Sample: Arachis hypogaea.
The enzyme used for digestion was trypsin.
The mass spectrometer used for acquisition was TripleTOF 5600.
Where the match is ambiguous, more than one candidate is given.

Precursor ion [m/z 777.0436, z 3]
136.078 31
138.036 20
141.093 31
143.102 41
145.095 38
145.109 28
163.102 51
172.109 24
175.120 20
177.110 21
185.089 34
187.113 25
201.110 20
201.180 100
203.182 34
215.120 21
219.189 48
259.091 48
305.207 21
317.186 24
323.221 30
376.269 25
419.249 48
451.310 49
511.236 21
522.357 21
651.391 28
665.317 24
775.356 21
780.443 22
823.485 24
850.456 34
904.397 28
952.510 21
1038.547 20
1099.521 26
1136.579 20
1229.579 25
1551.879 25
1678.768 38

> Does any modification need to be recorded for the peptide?
Yes, the peptide carries an iTRAQ 8-plex tag on the N-terminus and an iTRAQ 8-plex tag on K14.

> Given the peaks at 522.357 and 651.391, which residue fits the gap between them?
Peak-to-peak difference 129.034; matches glutamate (E), residue mass 129.043.

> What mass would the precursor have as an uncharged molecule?
That works out to 2328.109 Da: (m/z − 1.00728) × 3.

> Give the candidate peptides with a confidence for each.
[+304.2054]-NMDRDYFMTAEEAK[+304.2054], 99%

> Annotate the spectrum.
- 451.310: y1+
- 522.357: y2+
- 651.391: y3+
- 780.443: y4+
- 952.510: y6+
- 419.249: b1+
- 665.317: b3+
- 1099.521: b6+
- 775.356: b10++
- 1678.768: b11+
- 904.397: b12++
- 1229.579: b7-NH3+
- 136.078: immonium Y

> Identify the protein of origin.
ATP-dependent Clp protease proteolytic subunit (Ahy_A03g016283, A0A445E2R1), residues 203 to 216.